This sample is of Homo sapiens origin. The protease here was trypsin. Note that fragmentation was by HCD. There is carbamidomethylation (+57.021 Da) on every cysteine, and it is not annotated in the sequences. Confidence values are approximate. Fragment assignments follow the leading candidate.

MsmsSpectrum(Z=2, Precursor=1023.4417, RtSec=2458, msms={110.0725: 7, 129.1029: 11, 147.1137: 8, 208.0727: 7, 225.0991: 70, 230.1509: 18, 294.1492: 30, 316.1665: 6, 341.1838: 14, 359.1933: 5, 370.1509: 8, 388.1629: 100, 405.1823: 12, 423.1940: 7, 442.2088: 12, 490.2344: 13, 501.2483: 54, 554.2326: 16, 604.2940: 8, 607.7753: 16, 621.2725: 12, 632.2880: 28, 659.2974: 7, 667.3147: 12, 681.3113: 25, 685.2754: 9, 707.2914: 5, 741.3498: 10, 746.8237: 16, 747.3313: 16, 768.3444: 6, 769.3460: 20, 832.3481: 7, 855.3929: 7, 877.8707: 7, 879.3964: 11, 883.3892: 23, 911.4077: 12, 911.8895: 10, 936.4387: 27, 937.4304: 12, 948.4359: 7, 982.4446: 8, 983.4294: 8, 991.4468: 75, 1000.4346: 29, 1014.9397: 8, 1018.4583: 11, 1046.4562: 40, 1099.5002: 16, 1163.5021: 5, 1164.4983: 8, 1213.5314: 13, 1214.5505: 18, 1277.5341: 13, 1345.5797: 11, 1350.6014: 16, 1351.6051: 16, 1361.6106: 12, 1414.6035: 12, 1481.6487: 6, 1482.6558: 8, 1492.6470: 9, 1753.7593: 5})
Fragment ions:
m/z 147.1137: y1 +K
m/z 294.1492: y2 +M[+15.9949]
m/z 423.1940: y3 +E
m/z 554.2326: y4 +M
m/z 685.2754: y5 +M
m/z 832.3481: y6 +F
m/z 1000.4346: y8 +PA
m/z 1163.5021: y9 +Y
m/z 1277.5341: y10 +N
m/z 1414.6035: y11 +H
m/z 911.4077: y14²⁺ +YLM
m/z 225.0991: b2 +SH
m/z 388.1629: b3 +Y
m/z 501.2483: b4 +L
m/z 632.2880: b5 +M
m/z 769.3460: b6 +H
m/z 883.3892: b7 +N
m/z 1046.4562: b8 +Y
m/z 1214.5505: b10 +PA
m/z 607.7753: b10²⁺
m/z 1361.6106: b11 +F
m/z 681.3113: b11²⁺
m/z 1492.6470: b12 +M
m/z 746.8237: b12²⁺
m/z 129.1029: y1-H2O
m/z 230.1509: y2-CH4SO
m/z 359.1933: y3-CH4SO
m/z 405.1823: y3-H2O
m/z 490.2344: y4-CH4SO
m/z 621.2725: y5-CH4SO
m/z 768.3444: y6-CH4SO
m/z 936.4387: y8-CH4SO
m/z 1099.5002: y9-CH4SO
m/z 1350.6014: y11-CH4SO
m/z 1481.6487: y12-CH4SO
m/z 879.3964: y14-CH4SO²⁺
m/z 370.1509: b3-H2O
m/z 604.2940: a5
m/z 741.3498: a6
m/z 855.3929: a7
m/z 1018.4583: a8
m/z 991.4468: prec-CH4SO²⁺
m/z 1014.9397: prec-NH3²⁺
m/z 316.1665: int(PAF)
m/z 707.2914: int(PAFMME)
m/z 110.0725: immonium H
m/z 747.3313: b12²⁺ iso1
m/z 1351.6051: y11-CH4SO iso1
m/z 1482.6558: y12-CH4SO iso1
Shortlist: {"SHYLMHNYPAFMMEM[+15.9949]K": 0.99}
Elemental formula: C91H132N22O24S4
Precursor error: +1.0 ppm
Intensity explained: 87%
Bonds covered: 13 of 15
Order not shown by the fragments: S1-H2, P9-A10